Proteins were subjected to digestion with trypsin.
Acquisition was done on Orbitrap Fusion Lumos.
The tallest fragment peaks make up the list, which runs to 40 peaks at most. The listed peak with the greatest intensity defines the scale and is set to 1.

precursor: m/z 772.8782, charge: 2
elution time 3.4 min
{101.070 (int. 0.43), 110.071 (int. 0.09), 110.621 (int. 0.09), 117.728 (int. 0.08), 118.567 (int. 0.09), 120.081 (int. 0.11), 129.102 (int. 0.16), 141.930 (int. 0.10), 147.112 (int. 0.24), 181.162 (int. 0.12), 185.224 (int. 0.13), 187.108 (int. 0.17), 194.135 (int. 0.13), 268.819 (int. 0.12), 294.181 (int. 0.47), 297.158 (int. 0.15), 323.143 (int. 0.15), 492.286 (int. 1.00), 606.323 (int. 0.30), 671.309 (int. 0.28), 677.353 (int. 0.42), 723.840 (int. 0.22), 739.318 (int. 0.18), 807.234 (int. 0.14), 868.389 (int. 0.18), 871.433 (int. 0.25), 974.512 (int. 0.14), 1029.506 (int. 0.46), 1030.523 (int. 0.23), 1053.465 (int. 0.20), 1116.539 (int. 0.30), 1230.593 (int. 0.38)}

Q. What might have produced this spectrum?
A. VSQNSGTGHANPTFK (0.99)

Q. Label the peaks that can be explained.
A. 492.29: y4+ | 294.18: y2+ | 1029.51: y10+ | 101.07: immonium Q | 677.35: y6+ | 1230.59: y12+ | 606.32: y5+ | 1116.54: y11+ | 671.31: y13-NH3++ | 871.43: y8+ | 147.11: y1+ | 1053.47: b11+ | 868.39: b9+ | 187.11: b2+ | 129.10: y1-H2O+ | 297.16: b3-H2O+ | 323.14: internal HAN | 120.08: immonium F | 110.07: immonium H

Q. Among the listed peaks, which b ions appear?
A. b2, b9 and b11.

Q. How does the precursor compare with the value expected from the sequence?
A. With a calculated m/z of 772.8762, the error comes to +2.5 ppm.

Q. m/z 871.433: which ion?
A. m/z 871.433 represents y8+, namely the last 8 residues (GHANPTFK), charge 1+.

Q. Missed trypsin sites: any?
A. Zero.